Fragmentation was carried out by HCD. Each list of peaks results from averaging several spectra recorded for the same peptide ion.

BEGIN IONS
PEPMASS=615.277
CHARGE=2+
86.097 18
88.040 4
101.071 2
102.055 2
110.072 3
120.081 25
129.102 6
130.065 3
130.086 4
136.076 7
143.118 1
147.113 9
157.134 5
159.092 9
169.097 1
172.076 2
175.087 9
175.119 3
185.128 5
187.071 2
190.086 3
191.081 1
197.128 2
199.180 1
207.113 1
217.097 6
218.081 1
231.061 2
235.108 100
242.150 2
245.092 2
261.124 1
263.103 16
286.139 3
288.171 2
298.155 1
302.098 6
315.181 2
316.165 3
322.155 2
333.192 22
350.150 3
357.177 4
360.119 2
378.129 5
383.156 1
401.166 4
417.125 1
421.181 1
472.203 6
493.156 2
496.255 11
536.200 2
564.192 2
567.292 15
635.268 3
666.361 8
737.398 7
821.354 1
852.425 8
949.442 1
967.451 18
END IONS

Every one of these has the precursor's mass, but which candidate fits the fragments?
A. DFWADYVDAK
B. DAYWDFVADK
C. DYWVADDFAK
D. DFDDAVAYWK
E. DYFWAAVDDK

D. The b and y ions that match come to 5 for A, 3 for B, 2 for C, 12 for D and 1 for E.

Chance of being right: 99%
Peaks accounted for:
147.113 y1 +K
333.192 y2 +W
496.255 y3 +Y
567.292 y4 +A
666.361 y5 +V
737.398 y6 +A
852.425 y7 +D
967.451 y8 +D
263.103 b2 +DF
378.129 b3 +D
493.156 b4 +D
564.192 b5 +A
129.102 y1-H2O
130.086 y1-NH3
315.181 y2-H2O
316.165 y2-NH3
949.442 y8-H2O
245.092 b2-H2O
360.119 b3-H2O
88.040 a1
235.108 a2
536.200 a5
187.071 internal DA
231.061 internal DD
242.150 internal AVA
286.139 internal DAV
302.098 internal DDA
322.155 internal YW-CO
350.150 internal YW
357.177 internal DAVA
401.166 internal DDAV
421.181 internal AYW
120.081 imm(F)
136.076 imm(Y)
159.092 imm(W)